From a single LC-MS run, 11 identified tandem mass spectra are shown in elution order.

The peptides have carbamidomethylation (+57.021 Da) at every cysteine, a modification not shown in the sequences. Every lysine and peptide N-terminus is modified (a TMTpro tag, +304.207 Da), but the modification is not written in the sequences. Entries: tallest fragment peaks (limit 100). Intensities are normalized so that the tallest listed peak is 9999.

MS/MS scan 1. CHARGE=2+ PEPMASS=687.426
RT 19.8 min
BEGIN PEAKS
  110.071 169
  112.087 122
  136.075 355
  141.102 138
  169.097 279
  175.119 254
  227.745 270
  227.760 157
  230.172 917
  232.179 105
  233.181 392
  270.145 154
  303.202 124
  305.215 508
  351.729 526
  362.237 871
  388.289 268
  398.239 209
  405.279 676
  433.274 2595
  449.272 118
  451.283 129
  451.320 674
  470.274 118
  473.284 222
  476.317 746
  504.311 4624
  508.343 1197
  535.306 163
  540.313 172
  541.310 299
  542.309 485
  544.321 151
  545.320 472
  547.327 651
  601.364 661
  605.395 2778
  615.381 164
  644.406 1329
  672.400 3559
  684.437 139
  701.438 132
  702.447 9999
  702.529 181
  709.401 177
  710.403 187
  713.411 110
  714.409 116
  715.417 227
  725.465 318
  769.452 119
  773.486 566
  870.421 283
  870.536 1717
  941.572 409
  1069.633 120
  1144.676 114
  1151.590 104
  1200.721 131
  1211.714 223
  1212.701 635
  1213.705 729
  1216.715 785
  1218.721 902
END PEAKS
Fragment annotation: y1 = 451.320, y2 = 508.343, y3 = 605.395, y4 = 702.447, y4++ = 351.729, y5 = 773.486, y6 = 870.536, y7 = 941.572, b1 = 362.237, b2 = 433.274, b3 = 504.311, b4 = 601.364, b5 = 672.400, b6 = 769.452, y4-H2O = 684.437, a2 = 405.279, a3 = 476.317, a5 = 644.406, internal-AP-CO = 141.102, internal-AP = 169.097, intact tag = 305.215
Proposed peptide: GAAPAPPGK, confident

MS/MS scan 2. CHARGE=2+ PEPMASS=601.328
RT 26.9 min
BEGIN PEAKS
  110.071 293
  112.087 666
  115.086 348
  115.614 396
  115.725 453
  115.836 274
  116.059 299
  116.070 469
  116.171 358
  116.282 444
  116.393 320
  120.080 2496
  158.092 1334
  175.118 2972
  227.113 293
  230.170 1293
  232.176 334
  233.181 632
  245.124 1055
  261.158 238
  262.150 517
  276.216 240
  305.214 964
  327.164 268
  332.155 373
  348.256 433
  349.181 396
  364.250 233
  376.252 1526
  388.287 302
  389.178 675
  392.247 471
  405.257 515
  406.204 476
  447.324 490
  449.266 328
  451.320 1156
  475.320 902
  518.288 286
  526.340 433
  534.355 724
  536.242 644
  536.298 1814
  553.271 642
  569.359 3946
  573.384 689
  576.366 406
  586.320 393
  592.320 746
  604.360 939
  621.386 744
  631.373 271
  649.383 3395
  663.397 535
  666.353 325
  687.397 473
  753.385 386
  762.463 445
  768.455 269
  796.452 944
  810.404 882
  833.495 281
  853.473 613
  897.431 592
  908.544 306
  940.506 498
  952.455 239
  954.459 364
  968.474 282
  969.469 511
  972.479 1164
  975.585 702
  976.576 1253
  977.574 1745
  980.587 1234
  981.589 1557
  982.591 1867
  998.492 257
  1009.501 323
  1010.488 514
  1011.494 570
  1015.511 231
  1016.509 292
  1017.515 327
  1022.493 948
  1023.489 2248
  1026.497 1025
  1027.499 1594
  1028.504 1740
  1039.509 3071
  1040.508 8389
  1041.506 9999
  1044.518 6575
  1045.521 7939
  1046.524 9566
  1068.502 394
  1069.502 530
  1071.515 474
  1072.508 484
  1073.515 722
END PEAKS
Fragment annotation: y1 = 175.118, y2 = 262.150, y3 = 349.181, y4 = 406.204, y5 = 553.271, y6 = 666.353, y7 = 753.385, y8 = 810.404, b1 = 392.247, b2 = 449.266, b3 = 536.298, b4 = 649.383, b5 = 796.452, b6 = 853.473, b7 = 940.506, y1-NH3 = 158.092, y2-NH3 = 245.124, y3-NH3 = 332.155, y4-NH3 = 389.178, y5-NH3 = 536.242, b3-H2O = 518.288, b4-H2O = 631.373, a1 = 364.250, a4 = 621.386, a5 = 768.455, precursor-H2O++ = 592.320, imm(R-NH3) = 112.087, imm(F) = 120.080, intact tag = 305.214
Proposed peptide: SGSLFGSSR, confident

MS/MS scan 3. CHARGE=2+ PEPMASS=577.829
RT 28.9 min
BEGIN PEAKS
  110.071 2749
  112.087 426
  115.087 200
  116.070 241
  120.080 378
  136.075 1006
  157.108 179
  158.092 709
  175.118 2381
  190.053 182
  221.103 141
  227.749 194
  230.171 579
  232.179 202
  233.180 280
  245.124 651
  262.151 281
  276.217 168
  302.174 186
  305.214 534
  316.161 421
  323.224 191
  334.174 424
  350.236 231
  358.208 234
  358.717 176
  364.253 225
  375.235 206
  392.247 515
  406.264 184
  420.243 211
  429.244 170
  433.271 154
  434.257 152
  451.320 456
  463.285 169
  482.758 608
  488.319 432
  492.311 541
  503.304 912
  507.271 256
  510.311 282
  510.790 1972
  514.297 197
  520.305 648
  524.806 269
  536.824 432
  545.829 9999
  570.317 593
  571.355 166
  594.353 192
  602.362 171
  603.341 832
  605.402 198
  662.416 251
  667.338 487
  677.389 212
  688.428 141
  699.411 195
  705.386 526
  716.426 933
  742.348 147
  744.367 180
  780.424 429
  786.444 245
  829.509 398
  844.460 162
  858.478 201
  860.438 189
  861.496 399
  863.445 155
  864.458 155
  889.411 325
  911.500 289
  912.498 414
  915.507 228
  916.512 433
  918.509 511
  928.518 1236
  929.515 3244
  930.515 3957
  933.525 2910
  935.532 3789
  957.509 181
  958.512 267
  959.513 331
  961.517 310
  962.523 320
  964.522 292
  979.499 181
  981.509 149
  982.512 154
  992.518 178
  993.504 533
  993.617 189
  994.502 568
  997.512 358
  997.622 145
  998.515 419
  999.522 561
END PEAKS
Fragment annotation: y1 = 175.118, y2 = 262.151, y3 = 375.235, y4 = 488.319, b1 = 392.247, b2 = 520.305, b3 = 667.338, b4 = 780.424, y1-H2O = 157.108, y1-NH3 = 158.092, y2-NH3 = 245.124, y3-NH3 = 358.208, y5-CH4SO = 571.355, y6-CH4SO = 699.411, b3-CH4SO = 603.341, b4-CH4SO = 716.426, b5-CH4SO = 829.509, b6-H2O = 962.523, a1 = 364.253, a2 = 492.311, precursor-CH4SO++ = 545.829, imm(R-NH3) = 112.087, intact tag = 305.214
Proposed peptide: SQM[Oxidation]LLSR, fairly confident

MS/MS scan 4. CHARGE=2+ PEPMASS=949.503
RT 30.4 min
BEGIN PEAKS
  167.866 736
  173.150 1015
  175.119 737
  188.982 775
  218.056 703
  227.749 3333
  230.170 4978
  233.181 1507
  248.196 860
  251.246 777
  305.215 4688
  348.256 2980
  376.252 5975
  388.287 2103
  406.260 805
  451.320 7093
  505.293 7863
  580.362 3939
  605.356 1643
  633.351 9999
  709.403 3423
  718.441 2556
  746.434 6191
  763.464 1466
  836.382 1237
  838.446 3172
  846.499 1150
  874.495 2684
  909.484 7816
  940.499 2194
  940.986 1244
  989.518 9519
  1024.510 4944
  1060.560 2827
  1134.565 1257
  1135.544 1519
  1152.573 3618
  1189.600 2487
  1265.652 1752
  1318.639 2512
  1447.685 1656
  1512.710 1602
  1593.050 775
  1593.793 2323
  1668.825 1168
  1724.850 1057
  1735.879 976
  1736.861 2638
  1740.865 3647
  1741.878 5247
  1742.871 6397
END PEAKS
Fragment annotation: y1 = 451.320, y2 = 580.362, y3 = 709.403, y4 = 838.446, y5 = 909.484, y6 = 1024.510, y7 = 1152.573, y8 = 1265.652, b1 = 376.252, b2 = 505.293, b3 = 633.351, b4 = 746.434, b5 = 874.495, b6 = 989.518, b7 = 1060.560, b8 = 1189.600, b9 = 1318.639, b10 = 1447.685, y7-H2O = 1134.565, y7-NH3 = 1135.544, a1 = 348.256, a3 = 605.356, a4 = 718.441, a5 = 846.499, precursor-H2O++ = 940.499, precursor-NH3++ = 940.986, intact tag = 305.215
Proposed peptide: AEQLQDAEEEK, confident

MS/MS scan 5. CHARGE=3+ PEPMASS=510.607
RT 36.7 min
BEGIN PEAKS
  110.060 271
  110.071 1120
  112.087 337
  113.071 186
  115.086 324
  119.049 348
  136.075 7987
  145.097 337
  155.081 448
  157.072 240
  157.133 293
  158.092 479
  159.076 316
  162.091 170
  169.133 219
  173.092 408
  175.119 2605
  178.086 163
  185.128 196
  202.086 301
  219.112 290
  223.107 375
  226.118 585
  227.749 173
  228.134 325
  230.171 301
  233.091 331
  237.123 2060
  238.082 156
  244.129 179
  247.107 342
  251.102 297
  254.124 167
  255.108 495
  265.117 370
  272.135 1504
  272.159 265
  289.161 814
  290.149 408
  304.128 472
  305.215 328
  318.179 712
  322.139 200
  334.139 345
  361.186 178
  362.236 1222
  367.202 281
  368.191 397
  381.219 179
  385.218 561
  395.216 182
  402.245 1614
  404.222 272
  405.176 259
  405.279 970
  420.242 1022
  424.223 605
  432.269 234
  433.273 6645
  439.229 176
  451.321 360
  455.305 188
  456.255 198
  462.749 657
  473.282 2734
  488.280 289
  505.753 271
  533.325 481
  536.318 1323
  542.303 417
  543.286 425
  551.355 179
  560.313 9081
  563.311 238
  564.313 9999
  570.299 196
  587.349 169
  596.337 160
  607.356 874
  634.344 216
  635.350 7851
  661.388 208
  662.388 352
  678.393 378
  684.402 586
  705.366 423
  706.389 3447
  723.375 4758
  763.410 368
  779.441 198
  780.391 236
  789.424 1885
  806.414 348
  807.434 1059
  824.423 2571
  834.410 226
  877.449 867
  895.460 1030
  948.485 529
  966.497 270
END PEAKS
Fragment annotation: y1 = 175.119, y2 = 289.161, y3 = 402.245, y4 = 473.282, y5 = 560.313, y6 = 723.375, y7 = 824.423, y8 = 895.460, y9 = 966.497, b1 = 362.236, b2 = 433.273, b3 = 564.313, b4 = 635.350, b5 = 706.389, b6 = 807.434, y1-NH3 = 158.092, y2-NH3 = 272.135, y3-NH3 = 385.218, y4-NH3 = 456.255, y5-H2O = 542.303, y5-NH3 = 543.286, y6-H2O = 705.366, y7-H2O = 806.414, y8-H2O = 877.449, y8-H2O++ = 439.229, y9-H2O = 948.485, b6-H2O = 789.424, a2 = 405.279, a3 = 536.318, a4 = 607.356, a5 = 678.393, a6 = 779.441, internal-AT-CO = 145.097, internal-AT-H2O = 155.081, internal-AL-CO = 157.133, internal-SA = 159.076, internal-AT = 173.092, internal-AL = 185.128, internal-YS-CO = 223.107, internal-AAT-H2O = 226.118, internal-LN = 228.134, internal-YS-H2O = 233.091, internal-TY-CO = 237.123, internal-AAT = 244.129, internal-TY-H2O = 247.107, internal-YS = 251.102, internal-TY = 265.117, internal-SAL = 272.159, internal-YSA-H2O = 304.128, internal-YSA = 322.139, imm(R-NH3) = 112.087, imm(Y) = 136.075, intact tag = 305.215
Proposed peptide: GAMAATYSALNR, confident

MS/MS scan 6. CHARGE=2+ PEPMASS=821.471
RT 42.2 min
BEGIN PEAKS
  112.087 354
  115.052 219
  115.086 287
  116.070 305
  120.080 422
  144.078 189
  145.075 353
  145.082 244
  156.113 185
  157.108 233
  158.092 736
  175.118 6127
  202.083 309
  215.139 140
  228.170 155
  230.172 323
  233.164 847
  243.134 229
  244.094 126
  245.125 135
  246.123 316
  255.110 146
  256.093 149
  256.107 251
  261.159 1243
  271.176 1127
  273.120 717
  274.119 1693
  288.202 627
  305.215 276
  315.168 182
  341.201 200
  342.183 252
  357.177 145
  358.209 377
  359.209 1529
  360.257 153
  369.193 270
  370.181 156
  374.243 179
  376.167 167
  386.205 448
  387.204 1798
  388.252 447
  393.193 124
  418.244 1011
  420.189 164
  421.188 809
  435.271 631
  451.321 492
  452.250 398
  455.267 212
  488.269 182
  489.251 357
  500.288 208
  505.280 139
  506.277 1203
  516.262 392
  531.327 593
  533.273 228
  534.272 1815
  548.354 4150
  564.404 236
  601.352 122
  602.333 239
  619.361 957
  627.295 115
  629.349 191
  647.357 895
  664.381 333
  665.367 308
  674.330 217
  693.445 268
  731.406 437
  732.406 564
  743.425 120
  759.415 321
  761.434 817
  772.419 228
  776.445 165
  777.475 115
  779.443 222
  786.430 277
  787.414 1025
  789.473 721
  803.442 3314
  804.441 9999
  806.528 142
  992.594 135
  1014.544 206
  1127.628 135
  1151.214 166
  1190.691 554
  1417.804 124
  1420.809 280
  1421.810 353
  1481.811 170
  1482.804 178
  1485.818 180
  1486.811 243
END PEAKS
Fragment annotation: y1 = 451.321, y2 = 564.404, y3 = 693.445, y4 = 806.528, y6 = 992.594, y8 = 1190.691, b1 = 452.250, b5-CH4SO = 772.419, b7-CH4SO = 1014.544, b8-CH4SO = 1127.628, precursor-CH4SO++ = 789.473, intact tag = 305.215
Proposed peptide: M[Oxidation]PTGEIEIK, fairly confident

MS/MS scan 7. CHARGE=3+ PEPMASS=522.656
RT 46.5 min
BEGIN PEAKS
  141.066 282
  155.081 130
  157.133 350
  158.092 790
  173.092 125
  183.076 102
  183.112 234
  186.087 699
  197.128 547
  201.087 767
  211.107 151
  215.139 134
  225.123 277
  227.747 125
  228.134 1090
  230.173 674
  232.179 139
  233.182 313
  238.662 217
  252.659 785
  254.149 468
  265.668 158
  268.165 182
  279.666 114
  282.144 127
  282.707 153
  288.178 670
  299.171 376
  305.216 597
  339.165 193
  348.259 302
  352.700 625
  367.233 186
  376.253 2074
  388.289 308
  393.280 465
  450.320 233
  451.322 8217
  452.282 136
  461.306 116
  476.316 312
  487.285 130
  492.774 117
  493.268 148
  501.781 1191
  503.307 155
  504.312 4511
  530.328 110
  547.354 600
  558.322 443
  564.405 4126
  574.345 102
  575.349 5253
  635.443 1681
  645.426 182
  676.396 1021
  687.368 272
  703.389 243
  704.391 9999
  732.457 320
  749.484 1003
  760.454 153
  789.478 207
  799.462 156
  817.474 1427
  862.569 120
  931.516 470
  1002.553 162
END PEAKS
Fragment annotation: y1 = 451.322, y2 = 564.405, y2++ = 282.707, y3 = 635.443, y4 = 749.484, y5 = 862.569, b1 = 376.253, b2 = 504.312, b3 = 575.349, b4 = 704.391, b5 = 817.474, b6 = 931.516, b7 = 1002.553, y4-NH3 = 732.457, b2-NH3 = 487.285, b3-NH3 = 558.322, b4-NH3 = 687.368, b5-H2O = 799.462, a1 = 348.259, a2 = 476.316, a3 = 547.354, a4 = 676.396, a5 = 789.478, internal-NA-CO = 158.092, internal-AE-CO = 173.092, internal-AE-H2O = 183.076, internal-NA = 186.087, internal-AE = 201.087, internal-LN = 228.134, internal-LNA = 299.171, intact tag = 305.216
Proposed peptide: AQAELNALK, confident

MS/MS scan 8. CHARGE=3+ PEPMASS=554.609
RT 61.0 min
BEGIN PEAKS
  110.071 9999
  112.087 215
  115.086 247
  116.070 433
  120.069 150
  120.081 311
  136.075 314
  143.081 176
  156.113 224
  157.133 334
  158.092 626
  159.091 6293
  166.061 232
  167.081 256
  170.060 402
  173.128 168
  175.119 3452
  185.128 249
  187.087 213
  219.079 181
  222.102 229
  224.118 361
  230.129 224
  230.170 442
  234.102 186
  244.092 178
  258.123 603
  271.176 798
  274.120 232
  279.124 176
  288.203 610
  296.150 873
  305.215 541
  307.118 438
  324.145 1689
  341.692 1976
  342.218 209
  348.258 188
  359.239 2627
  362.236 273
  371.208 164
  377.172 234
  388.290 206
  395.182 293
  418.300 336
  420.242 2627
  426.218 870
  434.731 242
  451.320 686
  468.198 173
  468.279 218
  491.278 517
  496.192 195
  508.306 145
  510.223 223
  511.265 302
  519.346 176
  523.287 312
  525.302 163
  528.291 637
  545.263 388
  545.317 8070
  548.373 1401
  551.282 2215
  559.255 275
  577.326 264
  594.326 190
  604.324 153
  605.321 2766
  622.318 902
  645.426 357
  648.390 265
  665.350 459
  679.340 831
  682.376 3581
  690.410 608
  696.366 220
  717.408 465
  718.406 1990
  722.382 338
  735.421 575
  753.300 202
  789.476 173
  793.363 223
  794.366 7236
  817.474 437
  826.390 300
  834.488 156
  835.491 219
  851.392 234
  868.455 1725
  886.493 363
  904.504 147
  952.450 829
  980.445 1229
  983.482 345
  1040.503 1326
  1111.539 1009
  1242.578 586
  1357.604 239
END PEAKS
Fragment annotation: y1 = 175.119, y2 = 288.203, y3 = 359.239, y4 = 545.317, y5 = 682.376, y5++ = 341.692, y6 = 868.455, y6++ = 434.731, y7 = 983.482, y8 = 1040.503, y9 = 1111.539, y10 = 1242.578, b1 = 420.242, b2 = 551.282, b3 = 622.318, b4 = 679.340, b5 = 794.366, b6 = 980.445, b7++ = 559.255, y1-NH3 = 158.092, y2-NH3 = 271.176, y4-NH3 = 528.291, y5-NH3 = 665.350, y6-NH3++ = 426.218, a2 = 523.287, a3 = 594.326, a6 = 952.450, internal-AL-CO = 157.133, internal-AL = 185.128, internal-WA-CO = 230.129, internal-AGD = 244.092, internal-WA = 258.123, internal-WH-CO = 296.150, internal-WH = 324.145, internal-WAL = 371.208, internal-HWA = 395.182, internal-GDWH = 496.192, internal-WHW = 510.223, imm(H) = 110.071, imm(R-NH3) = 112.087, imm(W) = 159.091, intact tag = 305.215
Proposed peptide: DMAGDWHWALR, confident

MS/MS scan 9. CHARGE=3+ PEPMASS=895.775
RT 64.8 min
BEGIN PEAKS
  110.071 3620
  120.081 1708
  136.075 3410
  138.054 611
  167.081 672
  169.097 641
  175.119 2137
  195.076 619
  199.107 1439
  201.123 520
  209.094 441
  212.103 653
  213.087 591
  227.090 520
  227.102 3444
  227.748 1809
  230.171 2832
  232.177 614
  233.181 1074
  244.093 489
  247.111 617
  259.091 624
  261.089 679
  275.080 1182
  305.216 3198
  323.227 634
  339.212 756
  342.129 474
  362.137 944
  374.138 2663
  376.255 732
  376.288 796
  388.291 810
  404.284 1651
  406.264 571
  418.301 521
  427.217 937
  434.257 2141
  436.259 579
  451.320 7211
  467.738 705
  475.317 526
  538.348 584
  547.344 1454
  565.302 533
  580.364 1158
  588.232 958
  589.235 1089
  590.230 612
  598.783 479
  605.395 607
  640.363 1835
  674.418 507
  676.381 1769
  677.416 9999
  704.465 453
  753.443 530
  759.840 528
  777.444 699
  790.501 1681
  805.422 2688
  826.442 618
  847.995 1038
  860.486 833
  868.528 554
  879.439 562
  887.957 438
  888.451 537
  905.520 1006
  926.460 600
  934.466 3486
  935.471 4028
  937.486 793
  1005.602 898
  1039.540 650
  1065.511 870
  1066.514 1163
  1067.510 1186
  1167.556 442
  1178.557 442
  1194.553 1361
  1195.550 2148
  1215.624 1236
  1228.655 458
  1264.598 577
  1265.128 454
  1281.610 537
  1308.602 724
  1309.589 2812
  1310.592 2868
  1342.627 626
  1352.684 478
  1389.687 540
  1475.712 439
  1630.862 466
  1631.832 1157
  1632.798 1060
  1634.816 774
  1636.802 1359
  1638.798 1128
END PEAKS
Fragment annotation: y1 = 451.320, y2 = 580.364, y3 = 677.416, y3++ = 339.212, y4 = 790.501, y5 = 905.520, b1 = 434.257, b2 = 547.344, b3 = 676.381, b4 = 805.422, b5 = 934.466, b6 = 1065.511, b7 = 1194.553, b8 = 1308.602, a1 = 406.264, internal-M[Oxidation]VD = 362.137, internal-PEM[Oxidation] = 374.138, internal-PEM[Oxidation]VD = 588.232, intact tag = 305.216, b5 iso1 = 935.471
Proposed peptide: EIEEEMENPEM[Oxidation]VDLPEK, confident

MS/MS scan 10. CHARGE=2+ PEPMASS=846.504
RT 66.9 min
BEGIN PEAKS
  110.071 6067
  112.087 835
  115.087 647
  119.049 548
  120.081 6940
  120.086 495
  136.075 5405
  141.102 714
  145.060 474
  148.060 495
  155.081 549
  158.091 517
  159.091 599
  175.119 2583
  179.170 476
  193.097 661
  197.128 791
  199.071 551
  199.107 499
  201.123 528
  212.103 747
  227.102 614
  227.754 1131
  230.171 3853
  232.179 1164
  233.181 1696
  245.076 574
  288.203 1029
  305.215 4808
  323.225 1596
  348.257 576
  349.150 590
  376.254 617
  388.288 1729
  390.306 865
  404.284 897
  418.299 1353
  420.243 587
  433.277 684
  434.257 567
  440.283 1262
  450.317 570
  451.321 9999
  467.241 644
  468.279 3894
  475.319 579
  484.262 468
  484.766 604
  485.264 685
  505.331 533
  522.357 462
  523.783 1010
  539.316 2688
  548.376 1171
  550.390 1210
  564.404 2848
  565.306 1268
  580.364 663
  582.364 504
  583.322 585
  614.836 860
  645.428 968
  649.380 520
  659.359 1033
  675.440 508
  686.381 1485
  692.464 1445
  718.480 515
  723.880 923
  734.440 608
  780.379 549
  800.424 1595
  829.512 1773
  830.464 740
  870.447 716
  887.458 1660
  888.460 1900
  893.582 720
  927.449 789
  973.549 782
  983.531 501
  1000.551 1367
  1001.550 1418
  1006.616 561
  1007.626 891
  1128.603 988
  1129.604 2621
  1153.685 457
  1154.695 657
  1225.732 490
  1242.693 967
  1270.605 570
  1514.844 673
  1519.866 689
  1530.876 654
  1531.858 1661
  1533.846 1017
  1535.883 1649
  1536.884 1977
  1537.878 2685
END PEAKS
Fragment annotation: y1 = 451.321, y2 = 564.404, y3 = 692.464, y6 = 1006.616, y7 = 1153.685, b1 = 468.279, b2 = 539.316, b3 = 686.381, b4 = 800.424, b5 = 887.458, b6 = 1000.551, b7 = 1128.603, y3-NH3 = 675.440, a1 = 440.283, internal-FNS = 349.150, imm(F) = 120.081, imm(Y) = 136.075, intact tag = 305.215, b6 iso1 = 1001.550
Proposed peptide: YAFNSLQLK, confident

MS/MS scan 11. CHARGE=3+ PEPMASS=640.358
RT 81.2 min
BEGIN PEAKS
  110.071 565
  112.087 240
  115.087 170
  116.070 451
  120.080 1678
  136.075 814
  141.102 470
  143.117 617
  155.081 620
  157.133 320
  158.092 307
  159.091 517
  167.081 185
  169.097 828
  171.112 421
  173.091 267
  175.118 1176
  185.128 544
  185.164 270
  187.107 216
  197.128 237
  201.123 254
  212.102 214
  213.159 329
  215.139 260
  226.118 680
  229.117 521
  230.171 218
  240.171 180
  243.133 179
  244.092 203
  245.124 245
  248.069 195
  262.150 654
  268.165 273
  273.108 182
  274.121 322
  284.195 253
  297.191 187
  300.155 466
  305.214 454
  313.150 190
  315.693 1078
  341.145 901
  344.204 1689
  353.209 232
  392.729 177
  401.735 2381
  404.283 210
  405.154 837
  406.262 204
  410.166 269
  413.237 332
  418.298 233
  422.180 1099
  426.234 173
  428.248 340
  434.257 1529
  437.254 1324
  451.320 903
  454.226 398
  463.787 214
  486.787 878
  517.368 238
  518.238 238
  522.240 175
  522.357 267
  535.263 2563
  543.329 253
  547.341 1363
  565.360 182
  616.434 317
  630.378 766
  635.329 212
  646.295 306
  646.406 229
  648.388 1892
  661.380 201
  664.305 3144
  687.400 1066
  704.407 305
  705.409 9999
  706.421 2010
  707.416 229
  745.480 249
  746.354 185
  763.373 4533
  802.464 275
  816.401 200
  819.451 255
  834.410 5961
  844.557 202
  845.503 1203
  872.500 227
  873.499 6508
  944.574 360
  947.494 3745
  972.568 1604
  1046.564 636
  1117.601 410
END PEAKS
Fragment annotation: y1 = 175.118, y2 = 262.150, y3 = 422.180, y4 = 535.263, y5 = 664.305, y6 = 763.373, y7 = 834.410, y8 = 947.494, y9 = 1046.564, y10 = 1117.601, b1 = 434.257, b2 = 547.341, b3 = 648.388, b4 = 705.409, b5 = 802.464, b6 = 873.499, b7 = 972.568, y1-NH3 = 158.092, y2-NH3 = 245.124, y3-NH3 = 405.154, y4-NH3 = 518.238, y5-H2O = 646.295, y6-NH3 = 746.354, y7-H2O = 816.401, b3-H2O = 630.378, b4-H2O = 687.400, a1 = 406.262, a6 = 845.503, a7 = 944.574, internal-PA-CO = 141.102, internal-AV-CO = 143.117, internal-GP = 155.081, internal-LA-CO = 157.133, internal-PA = 169.097, internal-AV = 171.112, internal-LA = 185.128, internal-VL-CO = 185.164, internal-LT-H2O = 197.128, internal-VE-CO = 201.123, internal-VL = 213.159, internal-LT = 215.139, internal-GPA = 226.118, internal-VE = 229.117, internal-EL = 243.133, internal-CS = 248.069, internal-PAV = 268.165, internal-LC = 274.121, internal-AVL = 284.195, internal-AVE = 300.155, internal-LAVE = 413.237, imm(R-NH3) = 112.087, intact tag = 305.214
Proposed peptide: ELTGPAVLAVELCSR, confident

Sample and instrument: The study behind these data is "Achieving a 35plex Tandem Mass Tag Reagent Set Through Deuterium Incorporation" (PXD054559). Sample origin: Homo sapiens. Sample details: material: cells. The protease here was trypsin. Fragmentation was carried out by HCD.